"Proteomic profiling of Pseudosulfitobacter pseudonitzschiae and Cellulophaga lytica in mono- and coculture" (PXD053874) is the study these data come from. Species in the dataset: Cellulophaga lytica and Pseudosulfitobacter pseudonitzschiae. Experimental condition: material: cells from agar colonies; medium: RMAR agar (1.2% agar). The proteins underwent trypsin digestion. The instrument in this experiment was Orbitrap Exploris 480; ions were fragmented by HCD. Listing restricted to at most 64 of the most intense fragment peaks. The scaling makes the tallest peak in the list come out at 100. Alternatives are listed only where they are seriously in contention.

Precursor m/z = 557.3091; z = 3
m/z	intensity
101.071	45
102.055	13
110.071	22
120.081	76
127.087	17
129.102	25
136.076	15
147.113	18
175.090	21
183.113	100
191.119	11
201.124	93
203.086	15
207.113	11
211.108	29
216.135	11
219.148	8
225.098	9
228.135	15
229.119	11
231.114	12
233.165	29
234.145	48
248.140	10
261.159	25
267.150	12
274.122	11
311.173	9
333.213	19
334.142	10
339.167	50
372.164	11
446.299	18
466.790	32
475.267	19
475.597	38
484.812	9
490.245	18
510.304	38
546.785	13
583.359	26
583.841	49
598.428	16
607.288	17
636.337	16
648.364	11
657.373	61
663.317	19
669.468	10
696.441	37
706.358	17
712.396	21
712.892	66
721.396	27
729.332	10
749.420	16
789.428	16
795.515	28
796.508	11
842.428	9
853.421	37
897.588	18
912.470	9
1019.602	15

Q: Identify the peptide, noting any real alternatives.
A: EVQFFSHVIHLVSK (high, 99%)

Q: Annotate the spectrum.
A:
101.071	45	Q immonium
102.055	13	a1
110.071	22	H immonium
120.081	76	F immonium
127.087	17	unknown
129.102	25	y1-H2O
136.076	15	unknown
147.113	18	y1
175.090	21	unknown
183.113	100	unknown
191.119	11	unknown
201.124	93	a2
203.086	15	unknown
207.113	11	unknown
211.108	29	b2-H2O
216.135	11	y2-H2O
219.148	8	unknown
225.098	9	int SH
228.135	15	int VQ
229.119	11	b2
231.114	12	unknown
233.165	29	unknown
234.145	48	y2
248.140	10	unknown
261.159	25	unknown
267.150	12	unknown
274.122	11	unknown
311.173	9	unknown
333.213	19	y3
334.142	10	unknown
339.167	50	b3-H2O
372.164	11	int FSH
446.299	18	y4
466.790	32	y8++
475.267	19	unknown
475.597	38	unknown
484.812	9	unknown
490.245	18	unknown
510.304	38	y9++
546.785	13	unknown
583.359	26	y5
583.841	49	y10++
598.428	16	unknown
607.288	17	unknown
636.337	16	unknown
648.364	11	y11-H2O++
657.373	61	y11++
663.317	19	unknown
669.468	10	unknown
696.441	37	y6
706.358	17	unknown
712.396	21	y12-H2O++
712.892	66	y12-NH3++
721.396	27	y12++
729.332	10	unknown
749.420	16	unknown
789.428	16	unknown
795.515	28	y7
796.508	11	unknown
842.428	9	unknown
853.421	37	unknown
897.588	18	unknown
912.470	9	unknown
1019.602	15	y9

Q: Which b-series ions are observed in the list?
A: b2.

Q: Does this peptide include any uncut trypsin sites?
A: No missed cleavages.

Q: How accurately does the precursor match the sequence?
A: By calculation the m/z is 557.3069, which means an error of +4.0 ppm.